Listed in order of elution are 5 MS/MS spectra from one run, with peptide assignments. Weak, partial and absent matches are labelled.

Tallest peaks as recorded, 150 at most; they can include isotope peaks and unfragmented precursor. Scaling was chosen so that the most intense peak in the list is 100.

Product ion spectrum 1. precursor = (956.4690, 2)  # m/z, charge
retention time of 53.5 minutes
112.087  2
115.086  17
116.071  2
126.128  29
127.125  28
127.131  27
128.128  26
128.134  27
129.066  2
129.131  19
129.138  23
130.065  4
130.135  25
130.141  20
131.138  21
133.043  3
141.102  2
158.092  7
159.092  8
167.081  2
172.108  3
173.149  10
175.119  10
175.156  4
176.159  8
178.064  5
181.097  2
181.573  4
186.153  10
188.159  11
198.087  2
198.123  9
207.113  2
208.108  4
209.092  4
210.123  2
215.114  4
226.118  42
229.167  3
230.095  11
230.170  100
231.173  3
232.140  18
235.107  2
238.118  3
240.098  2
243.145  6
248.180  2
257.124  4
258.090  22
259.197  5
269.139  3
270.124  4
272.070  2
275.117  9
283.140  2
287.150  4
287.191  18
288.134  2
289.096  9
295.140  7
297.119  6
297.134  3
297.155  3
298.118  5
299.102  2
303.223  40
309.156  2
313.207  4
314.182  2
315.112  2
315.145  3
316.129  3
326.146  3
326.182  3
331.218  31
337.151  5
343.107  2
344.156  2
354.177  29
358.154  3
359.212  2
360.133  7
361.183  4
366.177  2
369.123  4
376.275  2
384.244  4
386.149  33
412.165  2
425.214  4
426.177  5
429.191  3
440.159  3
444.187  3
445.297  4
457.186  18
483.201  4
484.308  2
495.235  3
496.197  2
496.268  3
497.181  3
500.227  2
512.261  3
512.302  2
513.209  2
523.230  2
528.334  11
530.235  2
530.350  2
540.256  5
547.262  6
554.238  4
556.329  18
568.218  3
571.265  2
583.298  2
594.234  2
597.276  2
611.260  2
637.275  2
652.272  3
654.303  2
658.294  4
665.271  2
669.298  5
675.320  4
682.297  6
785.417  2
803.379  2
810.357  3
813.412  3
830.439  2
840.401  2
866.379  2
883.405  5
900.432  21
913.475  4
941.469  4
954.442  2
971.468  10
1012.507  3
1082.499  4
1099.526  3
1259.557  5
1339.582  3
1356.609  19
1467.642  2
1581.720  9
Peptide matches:
- [+229.1629]-TPQPC[+57.0215]QAPQQWEGR (confident)
Modifications: a TMT 6/10/11-plex tag on the N-terminus and carbamidomethylation on C5
Theoretical neutral mass: 1910.9260 Da
Precursor mass error: -1.3 ppm
Neutral mass: 1910.923 Da
Identified fragments:
175.119 y1 +R
232.140 y2 +G
361.183 y3 +E
547.262 y4 +W
675.320 y5 +Q
803.379 y6 +Q
900.432 y7 +P
971.468 y8 +A
1099.526 y9 +Q
1259.557 y10 +C[+57.0215]
1356.609 y11 +P
1581.720 y13 +PQ
331.218 b1 +[+229.1629]-T
556.329 b3 +PQ
813.412 b5 +PC[+57.0215]
941.469 b6 +Q
1012.507 b7 +A
158.092 y1-NH3
215.114 y2-NH3
344.156 y3-NH3
530.235 y4-NH3
658.294 y5-NH3
883.405 y7-NH3
954.442 y8-NH3
1082.499 y9-NH3
1339.582 y11-NH3
1467.642 y12-NH3
303.223 a1
528.334 a3
785.417 a5
913.475 a6
297.155 int QAP
354.177 int PQQ
360.133 int C[+57.0215]QA
386.149 int QPC[+57.0215]
425.214 int QAPQ
426.177 int QWE-H2O
444.187 int QWE
457.186 int PC[+57.0215]QA
483.201 int PQPC[+57.0215]
540.256 int PQQW
554.238 int PC[+57.0215]QAP
611.260 int PQPC[+57.0215]Q
669.298 int PQQWE
682.297 int PQPC[+57.0215]QA
112.087 immonium R-NH3
133.043 immonium C(cam)
159.092 immonium W
230.170 tag ion
126.128 reporter
127.125 reporter
127.131 reporter
128.128 reporter
128.134 reporter
129.131 reporter
129.138 reporter
130.135 reporter
130.141 reporter
131.138 reporter
231.173 tag ion iso1

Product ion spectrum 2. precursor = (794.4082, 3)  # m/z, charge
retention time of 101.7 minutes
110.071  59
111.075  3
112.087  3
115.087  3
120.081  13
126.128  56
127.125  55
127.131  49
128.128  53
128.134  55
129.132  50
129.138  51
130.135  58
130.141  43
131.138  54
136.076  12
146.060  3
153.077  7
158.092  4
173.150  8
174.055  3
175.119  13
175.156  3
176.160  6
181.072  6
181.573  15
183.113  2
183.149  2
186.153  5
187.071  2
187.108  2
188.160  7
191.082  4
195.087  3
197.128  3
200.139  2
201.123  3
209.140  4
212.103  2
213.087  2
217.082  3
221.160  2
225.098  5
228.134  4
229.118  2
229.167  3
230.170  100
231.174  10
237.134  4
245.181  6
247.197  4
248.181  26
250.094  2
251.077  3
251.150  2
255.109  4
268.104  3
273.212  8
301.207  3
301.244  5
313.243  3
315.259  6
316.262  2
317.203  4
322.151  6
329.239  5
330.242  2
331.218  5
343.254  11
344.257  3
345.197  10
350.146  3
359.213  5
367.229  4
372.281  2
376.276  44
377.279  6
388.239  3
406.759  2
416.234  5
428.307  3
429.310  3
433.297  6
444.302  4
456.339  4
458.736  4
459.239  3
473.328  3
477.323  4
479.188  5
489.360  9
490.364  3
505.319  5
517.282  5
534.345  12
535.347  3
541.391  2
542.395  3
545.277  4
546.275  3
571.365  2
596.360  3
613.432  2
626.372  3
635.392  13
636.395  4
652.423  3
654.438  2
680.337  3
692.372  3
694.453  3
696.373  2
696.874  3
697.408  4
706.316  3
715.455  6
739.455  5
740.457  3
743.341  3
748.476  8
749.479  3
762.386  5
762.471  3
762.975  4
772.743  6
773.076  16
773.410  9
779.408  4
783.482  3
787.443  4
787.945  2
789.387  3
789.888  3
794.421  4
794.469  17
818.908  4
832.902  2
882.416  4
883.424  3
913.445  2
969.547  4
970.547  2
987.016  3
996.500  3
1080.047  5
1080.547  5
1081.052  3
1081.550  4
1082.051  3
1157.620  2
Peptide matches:
- [+229.1629]-DAEM[+15.9949]DRIFSTTESYLK[+229.1629] with an M+1 precursor (confident)
Modifications: a TMT 6/10/11-plex tag on the N-terminus, oxidation on M4 and a TMT 6/10/11-plex tag on K16
Theoretical neutral mass: 2379.2034 Da
Neutral mass: 2380.203 Da (M+1 peak)
Identified fragments:
376.276 y1 +K[+229.1629]
489.360 y2 +L
245.181 y2^2
652.423 y3 +Y
739.455 y4 +S
969.547 y6 +TE
1157.620 y8 +ST
787.443 y11^2 +RIF
345.197 b1 +[+229.1629]-D
416.234 b2 +A
545.277 b3 +E
635.392 y3-NH3
743.341 b5-CH4SO
317.203 a1
388.239 a2
517.282 a3
772.743 prec-CH4SO^3
112.087 immonium R-NH3
120.081 immonium F
136.076 immonium Y
230.170 tag ion
126.128 reporter
127.125 reporter
127.131 reporter
128.128 reporter
128.134 reporter
129.132 reporter
129.138 reporter
130.135 reporter
130.141 reporter
131.138 reporter
231.174 tag ion iso1
377.279 y1 iso1
490.364 y2 iso1
636.395 y3-NH3 iso1
740.457 y4 iso1
773.076 prec-CH4SO^3 iso1
773.410 prec-CH4SO^3 iso2
787.945 y11^2 iso1
970.547 y6 iso1

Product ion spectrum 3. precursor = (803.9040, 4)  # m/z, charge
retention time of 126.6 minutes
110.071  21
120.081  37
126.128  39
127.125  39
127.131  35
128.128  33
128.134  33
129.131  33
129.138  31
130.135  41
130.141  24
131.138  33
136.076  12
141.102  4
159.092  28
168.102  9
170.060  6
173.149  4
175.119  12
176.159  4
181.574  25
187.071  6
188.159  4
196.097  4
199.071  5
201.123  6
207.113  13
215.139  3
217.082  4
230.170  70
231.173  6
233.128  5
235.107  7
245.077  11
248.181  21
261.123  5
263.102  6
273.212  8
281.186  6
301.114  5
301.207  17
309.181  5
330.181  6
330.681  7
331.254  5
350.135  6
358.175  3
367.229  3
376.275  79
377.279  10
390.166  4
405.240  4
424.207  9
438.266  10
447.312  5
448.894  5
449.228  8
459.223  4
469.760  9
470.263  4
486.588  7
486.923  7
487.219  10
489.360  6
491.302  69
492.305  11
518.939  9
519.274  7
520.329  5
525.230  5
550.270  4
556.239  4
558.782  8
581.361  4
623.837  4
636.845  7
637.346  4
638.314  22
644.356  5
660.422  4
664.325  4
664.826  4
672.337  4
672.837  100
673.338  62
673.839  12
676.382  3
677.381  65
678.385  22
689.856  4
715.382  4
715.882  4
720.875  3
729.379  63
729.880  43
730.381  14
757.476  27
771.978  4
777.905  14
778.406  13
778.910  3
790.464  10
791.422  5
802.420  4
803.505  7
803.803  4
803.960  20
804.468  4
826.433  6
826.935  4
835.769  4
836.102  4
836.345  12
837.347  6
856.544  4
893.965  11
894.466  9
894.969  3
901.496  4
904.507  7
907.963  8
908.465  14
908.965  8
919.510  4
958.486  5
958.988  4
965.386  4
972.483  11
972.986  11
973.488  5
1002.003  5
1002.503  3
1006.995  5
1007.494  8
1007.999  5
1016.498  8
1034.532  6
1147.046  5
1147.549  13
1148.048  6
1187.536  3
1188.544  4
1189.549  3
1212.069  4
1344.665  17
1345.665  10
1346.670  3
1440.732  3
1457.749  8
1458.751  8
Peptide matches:
- [+229.1629]-AHTC[+57.0215]FNRLDLPPYESFDELWDK[+229.1629] with an M+1 precursor (confident)
Modifications: a TMT 6/10/11-plex tag on the N-terminus, carbamidomethylation on C4 and a TMT 6/10/11-plex tag on K22
Theoretical neutral mass: 3210.5850 Da
Neutral mass: 3211.587 Da (M+1 peak)
Identified fragments:
376.275 y1 +K[+229.1629]
491.302 y2 +D
677.381 y3 +W
790.464 y4 +L
919.510 y5 +E
1034.532 y6 +D
301.207 b1 +[+229.1629]-A
438.266 b2 +H
558.782 b7^2
1344.665 b9 +LD
672.837 b9^2
448.894 b9^3
1457.749 b10 +L
729.379 b10^2
486.588 b10^3
777.905 b11^2 +P
518.939 b11^3
826.433 b12^2 +P
907.963 b13^2 +Y
972.483 b14^2 +E
1147.046 b17^2 +SFD
330.681 y3-NH3^2
901.496 y5-H2O
550.270 b7-NH3^2
664.325 b9-NH3^2
1440.732 b10-NH3
1006.995 b15-H2O^2
1007.494 b15-NH3^2
273.212 a1
199.071 int ES-H2O
207.113 int SF-CO
217.082 int ES
233.128 int PY-CO
235.107 int SF
245.077 int DE
261.123 int PY
263.102 int FD
350.135 int SFD
358.175 int PPY
390.166 int PYE
487.219 int PPYE
110.071 immonium H
120.081 immonium F
136.076 immonium Y
159.092 immonium W
230.170 tag ion
126.128 reporter
127.125 reporter
127.131 reporter
128.128 reporter
128.134 reporter
129.131 reporter
129.138 reporter
130.135 reporter
130.141 reporter
131.138 reporter
231.173 tag ion iso1
377.279 y1 iso1
449.228 b9^3 iso1
486.923 b10^3 iso1
492.305 y2 iso1
519.274 b11^3 iso1
664.826 b9-NH3^2 iso1
673.338 b9^2 iso1
673.839 b9^2 iso2
678.385 y3 iso1
729.880 b10^2 iso1
730.381 b10^2 iso2
778.406 b11^2 iso1
778.910 b11^2 iso2
826.935 b12^2 iso1
908.465 b13^2 iso1
908.965 b13^2 iso2
972.986 b14^2 iso1
973.488 b14^2 iso2
1007.999 b15-NH3^2 iso1
1147.549 b17^2 iso1
1148.048 b17^2 iso2
1345.665 b9 iso1
1346.670 b9 iso2
1458.751 b10 iso1

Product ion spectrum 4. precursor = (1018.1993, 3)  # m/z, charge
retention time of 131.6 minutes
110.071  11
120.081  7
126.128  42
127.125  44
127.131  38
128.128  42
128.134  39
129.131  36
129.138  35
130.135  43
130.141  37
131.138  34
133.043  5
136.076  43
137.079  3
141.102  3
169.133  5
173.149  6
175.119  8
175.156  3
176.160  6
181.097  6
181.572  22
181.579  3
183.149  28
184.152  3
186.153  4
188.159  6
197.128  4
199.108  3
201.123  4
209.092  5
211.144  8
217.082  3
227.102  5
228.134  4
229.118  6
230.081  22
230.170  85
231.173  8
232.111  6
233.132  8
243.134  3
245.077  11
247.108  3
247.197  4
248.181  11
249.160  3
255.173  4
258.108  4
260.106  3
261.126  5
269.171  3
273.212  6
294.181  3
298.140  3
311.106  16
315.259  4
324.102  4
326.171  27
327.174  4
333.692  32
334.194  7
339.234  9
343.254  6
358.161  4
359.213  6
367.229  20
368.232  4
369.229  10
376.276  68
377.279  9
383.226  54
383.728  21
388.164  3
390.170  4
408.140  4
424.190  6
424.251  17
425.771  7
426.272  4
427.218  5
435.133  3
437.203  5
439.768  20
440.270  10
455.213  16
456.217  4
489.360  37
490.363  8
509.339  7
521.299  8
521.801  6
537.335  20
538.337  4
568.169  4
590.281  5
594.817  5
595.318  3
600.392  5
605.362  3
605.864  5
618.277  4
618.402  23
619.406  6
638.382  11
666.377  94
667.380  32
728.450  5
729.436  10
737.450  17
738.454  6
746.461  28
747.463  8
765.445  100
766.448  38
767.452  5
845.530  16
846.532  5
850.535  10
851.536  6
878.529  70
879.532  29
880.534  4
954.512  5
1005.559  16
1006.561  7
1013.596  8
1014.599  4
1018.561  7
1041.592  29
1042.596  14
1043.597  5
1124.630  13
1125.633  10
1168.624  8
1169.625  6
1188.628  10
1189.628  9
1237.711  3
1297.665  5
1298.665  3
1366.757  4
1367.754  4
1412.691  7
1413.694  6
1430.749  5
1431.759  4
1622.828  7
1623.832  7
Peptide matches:
- [+229.1629]-HGLEVIYM[+15.9949]IEPIDEYC[+57.0215]VQQ[+0.9840]LK[+229.1629] (confident)
Modifications: a TMT 6/10/11-plex tag on the N-terminus, oxidation on M8, carbamidomethylation on C16, deamidation on Q19 and a TMT 6/10/11-plex tag on K21
Theoretical neutral mass: 3051.5703 Da
Precursor mass error: +1.9 ppm
Neutral mass: 3051.576 Da
Identified fragments:
376.276 y1 +K[+229.1629]
489.360 y2 +L
618.402 y3 +Q[+0.9840]
746.461 y4 +Q
845.530 y5 +V
1005.559 y6 +C[+57.0215]
1168.624 y7 +Y
1297.665 y8 +E
1412.691 y9 +D
1622.828 y11 +PI
367.229 b1 +[+229.1629]-H
424.251 b2 +G
537.335 b3 +L
269.171 b3^2
666.377 b4 +E
333.692 b4^2
765.445 b5 +V
383.226 b5^2
878.529 b6 +I
439.768 b6^2
1041.592 b7 +Y
521.299 b7^2
1188.628 b8 +M[+15.9949]
594.817 b8^2
1430.749 b10 +IE
600.392 y3-H2O
728.450 y4-H2O
729.436 y4-NH3
1124.630 b8-CH4SO
1237.711 b9-CH4SO
1366.757 b10-CH4SO
339.234 a1
509.339 a3
638.382 a4
737.450 a5
850.535 a6
1013.596 a7
183.149 int PI-CO
199.108 int EP-CO
201.123 int EV-CO
209.092 int EP-H2O
211.144 int PI
217.082 int DE-CO
227.102 int EP
228.134 int VQ
229.118 int EV
232.111 int C[+57.0215]V-CO
233.132 int M[+15.9949]I-CO
243.134 int LE
245.077 int DE
258.108 int QQ[+0.9840]
260.106 int C[+57.0215]V
261.126 int M[+15.9949]I
311.106 int YM[+15.9949]
324.102 int YC[+57.0215]
326.171 int PID
358.161 int IDE
388.164 int C[+57.0215]VQ
390.170 int M[+15.9949]IE
408.140 int DEY
424.190 int IYM[+15.9949]
455.213 int EPID
568.169 int DEYC[+57.0215]
618.277 int PIDEY
110.071 immonium H
133.043 immonium C(cam)
136.076 immonium Y
230.170 tag ion
126.128 reporter
127.125 reporter
127.131 reporter
128.128 reporter
128.134 reporter
129.131 reporter
129.138 reporter
130.135 reporter
130.141 reporter
131.138 reporter
137.079 immonium Y iso1
184.152 int PI-CO iso1
231.173 tag ion iso1
327.174 int PID iso1
334.194 b4^2 iso1
368.232 b1 iso1
377.279 y1 iso1
383.728 b5^2 iso1
440.270 b6^2 iso1
456.217 int EPID iso1
490.363 y2 iso1
521.801 b7^2 iso1
538.337 b3 iso1
595.318 b8^2 iso1
619.406 y3 iso1
667.380 b4 iso1
738.454 a5 iso1
747.463 y4 iso1
766.448 b5 iso1
767.452 b5 iso2
846.532 y5 iso1
851.536 a6 iso1
879.532 b6 iso1
880.534 b6 iso2
1006.561 y6 iso1
1014.599 a7 iso1
1042.596 b7 iso1
1043.597 b7 iso2
1125.633 b8-CH4SO iso1
1169.625 y7 iso1
1189.628 b8 iso1
1298.665 y8 iso1
1367.754 b10-CH4SO iso1
1413.694 y9 iso1
1431.759 b10 iso1
1623.832 y11 iso1

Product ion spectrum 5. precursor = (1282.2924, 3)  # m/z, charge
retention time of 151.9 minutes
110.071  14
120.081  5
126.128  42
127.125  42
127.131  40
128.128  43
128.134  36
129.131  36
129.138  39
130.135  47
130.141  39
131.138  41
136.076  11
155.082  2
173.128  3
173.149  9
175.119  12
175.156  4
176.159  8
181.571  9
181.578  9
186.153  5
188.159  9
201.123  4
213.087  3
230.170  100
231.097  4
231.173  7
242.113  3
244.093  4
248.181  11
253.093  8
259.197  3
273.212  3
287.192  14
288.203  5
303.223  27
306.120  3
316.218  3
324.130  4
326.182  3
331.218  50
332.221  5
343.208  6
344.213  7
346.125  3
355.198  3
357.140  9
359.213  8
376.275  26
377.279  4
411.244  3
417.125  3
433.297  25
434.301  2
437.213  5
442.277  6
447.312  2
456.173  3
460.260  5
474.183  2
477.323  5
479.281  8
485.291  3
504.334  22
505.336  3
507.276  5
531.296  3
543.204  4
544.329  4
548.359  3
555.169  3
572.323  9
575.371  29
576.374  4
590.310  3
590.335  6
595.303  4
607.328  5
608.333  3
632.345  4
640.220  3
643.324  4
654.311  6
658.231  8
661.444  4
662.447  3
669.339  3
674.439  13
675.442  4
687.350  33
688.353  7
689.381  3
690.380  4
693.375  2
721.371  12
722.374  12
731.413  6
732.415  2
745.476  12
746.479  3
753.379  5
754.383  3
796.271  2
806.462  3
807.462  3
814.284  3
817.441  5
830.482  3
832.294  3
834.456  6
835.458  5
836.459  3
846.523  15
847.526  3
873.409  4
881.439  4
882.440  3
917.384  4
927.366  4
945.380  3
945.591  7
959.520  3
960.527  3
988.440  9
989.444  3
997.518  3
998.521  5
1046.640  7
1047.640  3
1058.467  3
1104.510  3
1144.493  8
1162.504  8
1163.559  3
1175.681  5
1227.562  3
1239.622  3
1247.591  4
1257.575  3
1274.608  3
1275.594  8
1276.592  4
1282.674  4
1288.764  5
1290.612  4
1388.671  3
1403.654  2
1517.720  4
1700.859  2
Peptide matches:
- [+229.1629]-NYM[+15.9949]VQTEDQYIFIHDALLEAVTC[+57.0215]GNTEVPAR with an M+2 precursor (leaning)
- [+229.1629]-NYM[+15.9949]VQTEDQYIFIHDALLEAVTC[+57.0215]GN[+0.9840]TEVPAR with an M+1 precursor (doubtful)
The 1 Da shift has two readings: isotope or deamidation.
Neutral mass: 3843.855 Da (M+2 peak)
Identified fragments under the best match:
175.119 y1 +R
343.208 y3 +PA
442.277 y4 +V
1104.510 y10
1274.608 y12 +AV
1403.654 y13 +E
1700.859 y16 +ALL
344.213 b1 +[+229.1629]-N
507.276 b2 +Y
654.311 b3 +M[+15.9949]
753.379 b4 +V
881.439 b5 +Q
326.182 y3-NH3
590.310 b3-CH4SO
689.381 b4-CH4SO
817.441 b5-CH4SO
1290.612 b9-CH4SO
316.218 a1
479.281 a2
110.071 immonium H
120.081 immonium F
136.076 immonium Y
230.170 tag ion
126.128 reporter
127.125 reporter
127.131 reporter
128.128 reporter
128.134 reporter
129.131 reporter
129.138 reporter
130.135 reporter
130.141 reporter
131.138 reporter
231.173 tag ion iso1
690.380 b4-CH4SO iso1
754.383 b4 iso1
882.440 b5 iso1

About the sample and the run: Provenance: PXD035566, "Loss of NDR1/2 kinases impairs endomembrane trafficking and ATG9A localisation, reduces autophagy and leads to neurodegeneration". Sample source (organism): Mus musculus. Proteolysis was carried out with trypsin. The peptide ions were fragmented by HCD; the mass spectrometer was Orbitrap Eclipse.